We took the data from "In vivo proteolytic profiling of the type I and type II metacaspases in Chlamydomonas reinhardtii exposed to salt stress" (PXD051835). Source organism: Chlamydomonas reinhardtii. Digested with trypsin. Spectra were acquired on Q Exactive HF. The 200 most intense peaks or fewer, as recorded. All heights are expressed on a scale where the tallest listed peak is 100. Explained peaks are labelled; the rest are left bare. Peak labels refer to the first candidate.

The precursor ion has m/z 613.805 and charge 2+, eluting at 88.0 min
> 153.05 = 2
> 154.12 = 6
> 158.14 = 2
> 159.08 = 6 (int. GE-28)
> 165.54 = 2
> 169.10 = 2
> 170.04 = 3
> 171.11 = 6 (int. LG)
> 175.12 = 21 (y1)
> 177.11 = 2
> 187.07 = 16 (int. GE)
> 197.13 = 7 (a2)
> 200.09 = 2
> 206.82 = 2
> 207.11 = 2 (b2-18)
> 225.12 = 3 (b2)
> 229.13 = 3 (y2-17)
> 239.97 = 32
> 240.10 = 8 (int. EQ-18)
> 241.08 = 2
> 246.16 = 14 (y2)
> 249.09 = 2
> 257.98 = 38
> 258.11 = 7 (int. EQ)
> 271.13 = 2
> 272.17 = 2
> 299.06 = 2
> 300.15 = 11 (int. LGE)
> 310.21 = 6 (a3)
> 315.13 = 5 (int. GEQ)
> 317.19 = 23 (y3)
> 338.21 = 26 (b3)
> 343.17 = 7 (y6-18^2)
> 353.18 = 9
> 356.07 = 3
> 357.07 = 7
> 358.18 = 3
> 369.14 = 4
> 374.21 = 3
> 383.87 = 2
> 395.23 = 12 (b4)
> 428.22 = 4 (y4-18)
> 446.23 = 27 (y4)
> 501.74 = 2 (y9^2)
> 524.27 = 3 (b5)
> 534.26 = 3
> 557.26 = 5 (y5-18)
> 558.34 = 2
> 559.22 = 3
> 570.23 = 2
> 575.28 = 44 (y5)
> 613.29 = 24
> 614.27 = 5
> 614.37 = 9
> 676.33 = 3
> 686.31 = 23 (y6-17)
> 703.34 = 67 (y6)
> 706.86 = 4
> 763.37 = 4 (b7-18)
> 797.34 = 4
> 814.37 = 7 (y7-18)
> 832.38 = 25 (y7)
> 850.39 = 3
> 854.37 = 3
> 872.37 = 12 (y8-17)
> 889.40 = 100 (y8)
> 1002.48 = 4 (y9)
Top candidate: (-17.03)-QLLGEQEEAAR - 0.99
Intensity explained: 72% | Source protein: Polyglutamine-binding protein 1 (CHLRE_12g527600v5, A0A2K3D4K7) | Neutral mass: 1225.595 Da | Residues whose order the peaks leave open: Q1-L2